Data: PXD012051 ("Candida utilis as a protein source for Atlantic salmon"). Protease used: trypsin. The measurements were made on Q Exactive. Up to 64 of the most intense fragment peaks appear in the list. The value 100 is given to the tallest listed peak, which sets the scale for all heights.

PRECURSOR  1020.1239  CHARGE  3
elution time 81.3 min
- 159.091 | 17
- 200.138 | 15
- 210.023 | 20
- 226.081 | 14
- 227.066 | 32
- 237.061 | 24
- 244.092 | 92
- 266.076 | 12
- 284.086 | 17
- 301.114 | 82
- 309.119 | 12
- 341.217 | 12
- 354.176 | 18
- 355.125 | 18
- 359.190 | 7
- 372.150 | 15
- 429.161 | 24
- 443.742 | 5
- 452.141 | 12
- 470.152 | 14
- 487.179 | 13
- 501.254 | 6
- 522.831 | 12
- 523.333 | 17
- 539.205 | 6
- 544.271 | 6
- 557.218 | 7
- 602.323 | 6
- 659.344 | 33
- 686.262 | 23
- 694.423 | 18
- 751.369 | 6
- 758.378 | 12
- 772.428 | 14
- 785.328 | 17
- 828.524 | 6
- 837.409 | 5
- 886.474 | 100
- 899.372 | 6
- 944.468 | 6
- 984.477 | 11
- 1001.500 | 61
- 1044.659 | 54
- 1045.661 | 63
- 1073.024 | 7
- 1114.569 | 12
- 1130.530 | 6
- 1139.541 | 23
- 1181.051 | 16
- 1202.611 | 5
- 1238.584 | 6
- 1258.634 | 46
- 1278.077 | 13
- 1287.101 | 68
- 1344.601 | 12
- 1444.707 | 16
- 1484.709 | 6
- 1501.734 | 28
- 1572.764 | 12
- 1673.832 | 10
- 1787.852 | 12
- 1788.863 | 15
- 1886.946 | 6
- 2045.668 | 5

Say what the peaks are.
y_3 359.190
y_5 602.323
y_6 659.344
y_7 772.428
y_8 886.474
y_8^2+ 443.742
y_9 1001.500
y_9^2+ 501.254
y_10 1114.569
y_12 1258.634
y_13 1444.707
y_14 1501.734
y_14^2+ 751.369
y_15 1572.764
y_16 1673.832
y_16^2+ 837.409
y_17 1787.852
y_18 1886.946
b_2 244.092
b_3 301.114
b_4 372.150
b_5 487.179
y_9-NH3 984.477
y_14-NH3 1484.709
y_24-NH3^2+ 1278.077
b_2-H2O 226.081
b_2-NH3 227.066
b_3-NH3 284.086
b_4-NH3 355.125
b_5-NH3 470.152
internal DPDT 429.161
internal PDTDQ 557.218
internal PDTDQE 686.262
imm. W 159.091
y_17 iso1 1788.863

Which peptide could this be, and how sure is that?
DQGADPDTDQEVNTAGWGSLN[Deamidated]NLGSRPDK [98%]

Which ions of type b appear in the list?
b2, b3, b4 and b5.

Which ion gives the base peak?
Peak at m/z 886.474, assigned y_8: the last 8 residues (NLGSRPDK), charge 1+.

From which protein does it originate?
trypsin (LOC101448046, M4V2E4), residues 102 to 130.

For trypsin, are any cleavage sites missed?
It has none.